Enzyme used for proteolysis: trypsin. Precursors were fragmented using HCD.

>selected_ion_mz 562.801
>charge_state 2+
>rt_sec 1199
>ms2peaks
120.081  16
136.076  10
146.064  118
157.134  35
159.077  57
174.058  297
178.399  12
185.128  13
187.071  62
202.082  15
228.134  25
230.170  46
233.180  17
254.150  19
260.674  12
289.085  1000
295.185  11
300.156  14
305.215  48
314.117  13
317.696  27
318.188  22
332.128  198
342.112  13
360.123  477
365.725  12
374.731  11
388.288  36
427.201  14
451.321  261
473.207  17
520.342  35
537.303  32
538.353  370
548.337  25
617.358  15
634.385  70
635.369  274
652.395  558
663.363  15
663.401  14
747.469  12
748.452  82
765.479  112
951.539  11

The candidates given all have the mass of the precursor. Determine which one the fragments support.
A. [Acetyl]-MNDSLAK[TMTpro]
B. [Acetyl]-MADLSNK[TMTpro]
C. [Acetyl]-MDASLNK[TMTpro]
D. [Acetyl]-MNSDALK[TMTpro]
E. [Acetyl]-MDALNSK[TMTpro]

The answer is E, [Acetyl]-MDALNSK[TMTpro].

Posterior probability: 0.99
Peak labels: 146.064 a1 | 157.134 AL-CO internal | 159.077 DA-CO internal | 174.058 b1 | 185.128 AL internal | 187.071 DA internal | 202.082 NS internal | 228.134 LN internal | 289.085 b2 | 300.156 DAL internal | 305.215 tag ion | 332.128 a3 | 342.112 b3-H2O | 360.123 b3 | 374.731 y4-NH3^2+ | 451.321 y1 | 473.207 b4 | 520.342 y2-H2O | 538.353 y2 | 634.385 y3-H2O | 635.369 y3-NH3 | 652.395 y3 | 747.469 y4-H2O | 748.452 y4-NH3 | 765.479 y4 | 951.539 y6